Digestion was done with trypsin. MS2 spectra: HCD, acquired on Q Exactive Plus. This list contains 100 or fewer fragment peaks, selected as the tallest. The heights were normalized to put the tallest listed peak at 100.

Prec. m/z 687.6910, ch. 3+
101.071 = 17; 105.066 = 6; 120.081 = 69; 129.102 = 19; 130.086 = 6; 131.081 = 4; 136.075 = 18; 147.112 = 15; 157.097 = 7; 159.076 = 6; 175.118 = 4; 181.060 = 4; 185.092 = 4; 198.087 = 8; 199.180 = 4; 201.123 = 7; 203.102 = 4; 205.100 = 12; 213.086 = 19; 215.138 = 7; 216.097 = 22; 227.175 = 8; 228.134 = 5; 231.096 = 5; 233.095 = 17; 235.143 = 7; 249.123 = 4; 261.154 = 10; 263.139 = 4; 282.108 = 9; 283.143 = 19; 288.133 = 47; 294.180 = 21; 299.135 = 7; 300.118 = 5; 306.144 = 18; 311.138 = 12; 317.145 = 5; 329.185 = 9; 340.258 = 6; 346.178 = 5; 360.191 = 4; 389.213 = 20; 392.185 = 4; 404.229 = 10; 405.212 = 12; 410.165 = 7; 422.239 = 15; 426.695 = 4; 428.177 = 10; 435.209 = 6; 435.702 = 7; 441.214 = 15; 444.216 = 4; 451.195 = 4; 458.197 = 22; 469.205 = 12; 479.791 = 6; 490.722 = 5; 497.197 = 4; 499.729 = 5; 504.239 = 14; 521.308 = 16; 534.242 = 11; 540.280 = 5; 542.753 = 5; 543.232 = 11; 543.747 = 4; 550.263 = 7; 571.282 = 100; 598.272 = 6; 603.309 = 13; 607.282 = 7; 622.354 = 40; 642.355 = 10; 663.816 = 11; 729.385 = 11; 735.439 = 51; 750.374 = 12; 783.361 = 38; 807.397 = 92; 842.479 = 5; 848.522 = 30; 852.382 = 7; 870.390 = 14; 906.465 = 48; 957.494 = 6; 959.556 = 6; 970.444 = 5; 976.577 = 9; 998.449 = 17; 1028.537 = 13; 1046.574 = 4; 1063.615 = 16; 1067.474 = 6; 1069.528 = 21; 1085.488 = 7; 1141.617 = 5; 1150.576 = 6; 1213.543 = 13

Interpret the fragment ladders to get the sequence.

Taking the precursor at m/z 687.6910 with its charge of 3+, we get a neutral mass of 2060.051 Da.

y ions in order from the C-terminus, measured from water plus a proton (19.018):
y1 147.112: +128.094 = K
y2 294.180: +147.068 = F
y3 422.239: +128.059 = Q
y4 521.308: +99.069 = V
y5 622.354: +101.046 = T
y6 735.439: +113.085 = L/I
y7 848.522: +113.083 = L/I
y8 976.577: +128.055 = Q
y9 1063.615: +87.038 = S
Mass difference, last y ion to MH+: 997.44 = an open gap

From the N-terminus, the b series, with one proton (1.007) as its origin:
b(n) 458.197: +457.190 = an open gap
b(n) 571.282: +113.085 = L/I
b(n) 783.361: +212.079 = a gap, perhaps D + P
b(n) 870.390: +87.029 = S
b(n) 998.449: +128.059 = Q
b(n) 1085.488: +87.039 = S
b(n) 1213.543: +128.055 = Q

Sequence with mass gaps: {457.190}L{212.079}SQSQLLTVQFK. L = Leu or Ile.

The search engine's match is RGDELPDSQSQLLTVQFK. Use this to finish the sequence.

457.190 = RGDE (calculated 457.192)
212.079 = PD (calculated 212.080)
Whole peptide: calculated 2060.054 Da, measured 2060.051.

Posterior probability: 99%
Peak assignments:
- y1, 147.11
- y2, 294.18
- y3, 422.24
- y4, 521.31
- y4 2+, 261.15
- y5, 622.35
- y6, 735.44
- y7, 848.52
- y8, 976.58
- y9, 1063.62
- b4, 458.20
- b5, 571.28
- b7, 783.36
- b7 2+, 392.19
- b8, 870.39
- b8 2+, 435.70
- b9, 998.45
- b9 2+, 499.73
- b10, 1085.49
- b11, 1213.54
- b12 2+, 663.82
- y1-H2O, 129.10
- y1-NH3, 130.09
- y3-H2O, 404.23
- y3-NH3, 405.21
- y8-NH3, 959.56
- y8-H2O 2+, 479.79
- b8-H2O, 852.38
- b8-H2O 2+, 426.70
- b9-H2O 2+, 490.72
- b10-H2O, 1067.47
- b10-H2O 2+, 534.24
- b11-H2O 2+, 598.27
- internal PD-CO, 185.09
- internal SQ-H2O, 198.09
- internal LL-CO, 199.18
- internal TV, 201.12
- internal PD, 213.09
- internal LT, 215.14
- internal SQ, 216.10
- internal LL, 227.18
- internal VQ, 228.13
- internal PDS-H2O, 282.11
- internal PDS, 300.12
- internal PDSQ, 428.18
- imm. Q, 101.07
- imm. F, 120.08
Probably co-isolated: GTFYVGFVDGANK [z=2] - b2 159.08, b3 306.14, y4 389.21, b4 469.21, y5 504.24, y6 603.31, y7 750.37, y8 807.40, y9 906.47, y10 1069.53